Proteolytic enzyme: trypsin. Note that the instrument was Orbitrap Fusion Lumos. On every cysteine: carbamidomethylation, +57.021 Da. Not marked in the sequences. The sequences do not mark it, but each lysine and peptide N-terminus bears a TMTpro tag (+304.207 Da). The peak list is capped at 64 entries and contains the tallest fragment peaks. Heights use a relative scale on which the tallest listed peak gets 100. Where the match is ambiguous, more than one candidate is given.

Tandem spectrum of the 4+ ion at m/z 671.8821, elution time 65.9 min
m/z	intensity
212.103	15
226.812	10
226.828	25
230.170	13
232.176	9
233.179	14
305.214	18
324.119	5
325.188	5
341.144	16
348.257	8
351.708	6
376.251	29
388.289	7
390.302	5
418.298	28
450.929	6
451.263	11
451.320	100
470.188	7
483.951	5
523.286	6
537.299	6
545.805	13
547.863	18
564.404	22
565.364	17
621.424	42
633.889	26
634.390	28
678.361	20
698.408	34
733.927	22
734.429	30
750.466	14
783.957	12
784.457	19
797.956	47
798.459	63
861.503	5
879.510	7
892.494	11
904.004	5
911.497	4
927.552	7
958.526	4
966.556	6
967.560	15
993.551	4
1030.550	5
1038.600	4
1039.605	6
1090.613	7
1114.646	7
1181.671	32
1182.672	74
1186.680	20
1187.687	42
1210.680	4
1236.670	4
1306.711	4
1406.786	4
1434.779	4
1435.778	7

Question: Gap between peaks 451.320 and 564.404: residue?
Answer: The gap equals 113.084 and corresponds to leucine or isoleucine (L/I), which has a residue mass of 113.084.

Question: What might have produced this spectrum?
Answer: IFPKGDEAQPNEEGLK [99%]

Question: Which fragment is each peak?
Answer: 451.320 = y1, 798.459 = b9^2+ M+1, 797.956 = b9^2+, 621.424 = y3, 698.408 = b7^2+, 734.429 = b8^2+ M+1, 418.298 = b1, 634.390 = b6^2+ M+1, 633.889 = b6^2+, 733.927 = b8^2+, 564.404 = y2, 547.863 = b4^2+, 305.214 = whole tag, 565.364 = b2, 341.144 = PNE internal, 750.466 = y4, 545.805 = y7^2+, 470.188 = PNEE internal, 1090.613 = y7, 879.510 = y5, 390.302 = a1, 861.503 = y5-H2O, 993.551 = y6